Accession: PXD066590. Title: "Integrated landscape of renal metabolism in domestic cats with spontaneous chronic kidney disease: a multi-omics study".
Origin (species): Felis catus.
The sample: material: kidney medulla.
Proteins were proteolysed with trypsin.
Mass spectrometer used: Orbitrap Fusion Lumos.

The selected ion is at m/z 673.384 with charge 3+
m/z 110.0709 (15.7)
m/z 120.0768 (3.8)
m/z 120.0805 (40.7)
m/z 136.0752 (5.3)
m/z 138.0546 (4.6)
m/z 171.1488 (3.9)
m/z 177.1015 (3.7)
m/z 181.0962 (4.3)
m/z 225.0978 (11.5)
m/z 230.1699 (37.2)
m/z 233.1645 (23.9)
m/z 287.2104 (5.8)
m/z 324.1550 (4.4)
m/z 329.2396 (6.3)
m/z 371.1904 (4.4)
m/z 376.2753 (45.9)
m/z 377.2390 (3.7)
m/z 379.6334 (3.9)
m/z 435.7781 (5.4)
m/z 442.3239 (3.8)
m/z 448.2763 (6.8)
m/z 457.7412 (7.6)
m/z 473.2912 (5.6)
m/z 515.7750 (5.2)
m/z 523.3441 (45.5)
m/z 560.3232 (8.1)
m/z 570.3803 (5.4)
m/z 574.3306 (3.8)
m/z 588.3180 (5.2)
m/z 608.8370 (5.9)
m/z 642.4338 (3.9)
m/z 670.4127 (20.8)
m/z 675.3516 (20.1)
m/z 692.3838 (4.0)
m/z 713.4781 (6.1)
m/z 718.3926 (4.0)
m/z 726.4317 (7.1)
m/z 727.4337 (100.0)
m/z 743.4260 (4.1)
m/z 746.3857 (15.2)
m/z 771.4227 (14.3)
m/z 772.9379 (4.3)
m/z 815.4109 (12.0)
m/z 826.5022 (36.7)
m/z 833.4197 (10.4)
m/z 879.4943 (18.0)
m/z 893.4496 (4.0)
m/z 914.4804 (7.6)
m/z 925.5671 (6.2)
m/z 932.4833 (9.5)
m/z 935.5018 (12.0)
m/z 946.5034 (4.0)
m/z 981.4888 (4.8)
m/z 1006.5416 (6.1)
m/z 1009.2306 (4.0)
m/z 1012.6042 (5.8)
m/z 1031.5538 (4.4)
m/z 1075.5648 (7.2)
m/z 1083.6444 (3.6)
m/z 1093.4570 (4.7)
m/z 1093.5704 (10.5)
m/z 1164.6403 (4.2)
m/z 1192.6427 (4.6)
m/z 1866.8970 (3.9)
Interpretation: FISDK(+229.16)DASVVGFFK(+229.16)
Estimated confidence: 99%
Calculated mass: 2017.1290 Da | Intensity explained: 65% | Protein match: Protein disulfide-isomerase (PDIA3, A0ABI8ACP4) | Position in protein: 148-161 | Taxon: Felis catus | Observed mass: 2017.130 Da
Explained peaks:
- 376.2753: y1
- 523.3441: y2
- 670.4127: y3
- 727.4337: y4
- 826.5022: y5
- 925.5671: y6
- 1012.6042: y7
- 1083.6444: y8
- 879.4943: y12++
- 935.5018: b6
- 1006.5416: b7
- 1093.5704: b8
- 1192.6427: b9
- 1075.5648: b8-H2O
- 233.1645: a2
- 1164.6403: a9
- 473.2912: DK(+229.16) internal
- 560.3232: SDK(+229.16) internal
- 588.3180: DK(+229.16)D internal
- 675.3516: SDK(+229.16)D internal
- 120.0805: imm. F
- 230.1699: whole tag